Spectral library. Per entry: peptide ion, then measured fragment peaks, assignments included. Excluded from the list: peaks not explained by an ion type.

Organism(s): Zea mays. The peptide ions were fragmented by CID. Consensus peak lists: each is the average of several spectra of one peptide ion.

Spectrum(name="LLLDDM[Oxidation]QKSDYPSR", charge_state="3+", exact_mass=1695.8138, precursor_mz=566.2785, ions=[
    (199.180, 69, "a2"),
    (227.173, 60, "b2"),
    (344.147, 19, "int. LDD"),
    (359.205, 31, "y3"),
    (378.091, 19, "int. DDM[Oxidation]"),
    (491.218, 19, "int. M[Oxidation]QKS"),
    (522.261, 50, "b9-17(2+)"),
    (522.268, 31, "y4"),
    (564.268, 19, "y9(2+)"),
    (621.765, 19, "y10(2+)"),
    (679.284, 31, "y11(2+)"),
    (703.829, 19, "y12-64(2+)"),
    (724.333, 19, "y6"),
    (727.343, 19, "y12-17(2+)"),
    (735.826, 100, "y12(2+)"),
    (792.362, 19, "y13(2+)"),
    (852.404, 19, "y7")
])
Estimated probability: 99%